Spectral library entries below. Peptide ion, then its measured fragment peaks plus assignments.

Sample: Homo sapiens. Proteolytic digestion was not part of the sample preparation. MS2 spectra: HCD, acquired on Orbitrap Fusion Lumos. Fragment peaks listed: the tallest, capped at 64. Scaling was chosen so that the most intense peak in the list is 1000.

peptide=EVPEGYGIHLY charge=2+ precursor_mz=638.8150
(110.0714, 164) immonium H
(120.0808, 57)
(129.1022, 33)
(136.0758, 139) immonium Y
(156.1020, 27)
(183.1128, 217)
(199.1077, 288) internal-PE-28
(201.1234, 674) a2
(211.1080, 70) b2-18
(223.1557, 24) internal-IH-28
(227.1028, 284) internal-PE
(229.1184, 113) b2
(251.1507, 92) internal-IH
(278.1137, 41) internal-GYG
(284.1237, 86) internal-PEG
(295.1653, 129) y2
(306.1087, 60)
(308.1715, 58) internal-GIH
(363.6812, 28)
(368.6743, 37)
(377.6797, 610)
(401.6621, 44)
(410.6647, 54)
(419.1943, 64)
(421.2562, 36) internal-GIHL
(432.2235, 270) y3
(432.6805, 46)
(434.2221, 206)
(443.2265, 25)
(443.7296, 35)
(447.1882, 32) internal-PEGY
(457.1552, 31)
(504.2083, 31) internal-PEGYG
(515.7539, 74) y9-18^2
(524.7589, 1000) y9^2
(528.2546, 87)
(542.2413, 57)
(565.2449, 27)
(589.2974, 87)
(599.2839, 32)
(602.3307, 118) y5
(602.8745, 38)
(607.2619, 28)
(607.8254, 30)
(616.8279, 73)
(617.2912, 127) internal-PEGYGI
(630.2640, 30)
(630.7690, 47)
(641.3404, 123)
(657.3026, 43)
(726.3584, 71)
(736.3392, 30)
(744.3232, 37)
(754.3525, 285)
(765.3922, 56) y6
(770.3823, 51)
(822.4141, 513) y7
(839.4415, 26)
(840.4437, 28)
(858.3597, 48)
(867.4369, 119)
(933.4515, 65) y8-18
(951.4567, 306) y8
(1048.5109, 512) y9
How sure: 99%

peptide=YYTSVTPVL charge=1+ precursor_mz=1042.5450
(120.0806, 106)
(136.0757, 663) immonium Y
(169.1338, 516)
(171.0764, 132)
(178.2136, 107)
(183.1490, 217)
(189.0868, 101)
(197.1284, 759)
(199.1077, 197)
(201.1234, 178)
(211.1438, 145)
(217.1333, 218)
(231.1701, 227) y2
(237.1232, 197)
(245.1285, 237)
(247.1072, 101)
(265.1180, 441)
(270.1447, 488) internal-TSV-18
(288.1550, 271) internal-TSV
(298.1752, 336) internal-VTP
(299.1386, 773) a2
(313.1216, 169)
(316.1290, 208)
(320.0909, 119)
(327.1337, 890) b2
(328.2228, 1000) y3
(332.1601, 132)
(334.1392, 267)
(340.1837, 266)
(353.1840, 164)
(355.1251, 140)
(358.2133, 156)
(371.1914, 269)
(381.1806, 143)
(389.2044, 239) internal-TSVT
(410.1710, 293)
(411.2244, 175)
(411.2589, 104) y4-18
(415.1980, 151)
(428.1820, 471) b3
(429.2708, 695) y4
(433.2084, 368)
(459.2580, 106)
(479.1917, 393)
(482.2287, 132)
(487.2543, 377)
(492.2081, 117)
(497.2030, 314) b4-18
(511.2196, 106)
(516.2463, 182)
(530.2985, 110)
(558.2947, 152)
(562.2294, 112)
(568.2759, 264)
(578.2618, 159)
(583.2708, 101)
(596.2692, 240) b5-18
(598.2524, 126)
(679.3070, 154)
(697.3209, 167) b6-18
(715.3288, 129) b6
(730.3405, 114)
(831.3864, 106)
(978.4589, 204)
How sure: 99%

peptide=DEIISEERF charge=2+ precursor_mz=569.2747
(110.0712, 17)
(120.0809, 69) immonium F
(129.1023, 50)
(132.1019, 31)
(136.0757, 145)
(158.0812, 27)
(159.0651, 15)
(166.0862, 83) y1
(178.2179, 16)
(181.0608, 49)
(182.0814, 34)
(199.0714, 41)
(199.1804, 92) internal-II-28
(201.1234, 22) internal-IS
(207.1128, 15)
(215.1388, 20) internal-EI-28
(217.0819, 323) a2
(225.0980, 23)
(227.1755, 33) internal-II
(233.1497, 49)
(243.1339, 20) internal-EI
(245.0768, 811) b2
(247.1073, 18)
(249.1599, 39)
(269.1127, 18)
(273.0715, 17)
(277.1186, 76)
(299.1396, 18)
(305.1331, 17)
(312.1556, 21)
(322.1869, 36) y2
(330.1659, 55) a3
(340.1504, 15) b3-18
(351.1556, 44)
(358.1609, 285) b3
(451.2303, 142) y3
(455.1525, 35)
(471.2457, 15) b4
(502.2274, 16) internal-SEER
(512.3075, 30)
(520.2367, 45)
(540.2399, 16)
(562.2629, 15) y4-18
(580.2731, 94) y4
(592.2508, 27)
(608.2765, 15)
(615.3100, 22)
(633.3181, 43)
(649.2933, 24) y5-18
(654.3459, 32)
(667.3049, 1000) y5
(677.3435, 16)
(705.3341, 34)
(742.2806, 20)
(750.3415, 56)
(762.3794, 23) y6-18
(763.3702, 16)
(768.3493, 27)
(780.3886, 942) y6
(804.4069, 33)
(860.5425, 26)
(887.4393, 18)
(893.4725, 293) y7
(971.4295, 16)
How sure: 99%